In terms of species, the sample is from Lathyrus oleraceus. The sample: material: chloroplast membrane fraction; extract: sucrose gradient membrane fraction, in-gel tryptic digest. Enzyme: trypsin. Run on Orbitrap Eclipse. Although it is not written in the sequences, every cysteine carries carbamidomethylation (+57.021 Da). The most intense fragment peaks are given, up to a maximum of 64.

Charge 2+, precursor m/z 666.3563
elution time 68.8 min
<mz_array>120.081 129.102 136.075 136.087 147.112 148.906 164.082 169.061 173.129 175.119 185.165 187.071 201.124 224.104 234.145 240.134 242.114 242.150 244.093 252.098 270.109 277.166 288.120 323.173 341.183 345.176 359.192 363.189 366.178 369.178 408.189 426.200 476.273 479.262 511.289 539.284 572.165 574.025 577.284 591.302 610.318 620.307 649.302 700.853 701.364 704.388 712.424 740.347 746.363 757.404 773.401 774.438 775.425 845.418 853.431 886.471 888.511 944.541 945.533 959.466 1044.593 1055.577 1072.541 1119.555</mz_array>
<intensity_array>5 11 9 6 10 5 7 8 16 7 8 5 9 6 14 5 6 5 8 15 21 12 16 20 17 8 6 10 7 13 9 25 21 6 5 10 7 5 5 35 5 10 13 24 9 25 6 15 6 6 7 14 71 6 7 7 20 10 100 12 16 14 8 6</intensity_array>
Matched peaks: 147.112 y1; 234.145 y2; 363.189 y3; 476.273 y4; 591.302 y5; 704.388 y6; 775.425 y7; 888.511 y8; 945.533 y9; 1044.593 y10; 187.071 b2; 288.120 b3; 129.102 y1-H2O; 345.176 y3-H2O; 757.404 y7-H2O; 169.061 b2-H2O; 270.109 b3-H2O; 369.178 b4-H2O; 426.200 b5-H2O; 539.284 b6-H2O; 610.318 b7-H2O; 173.129 internal-TV-CO; 201.124 internal-TV; 242.150 internal-GIA
Proposed peptide: EGTVGIALN[Deamidated]LESK
Estimated probability: 99%
Mods: deamidation on N9; Formula: C57H98N14O22; Calculated monoisotopic mass: 1330.6980 Da; Cleavages seen: 11 of 12; Neutral mass: 1330.698 Da; Order not shown by the fragments: E1-G2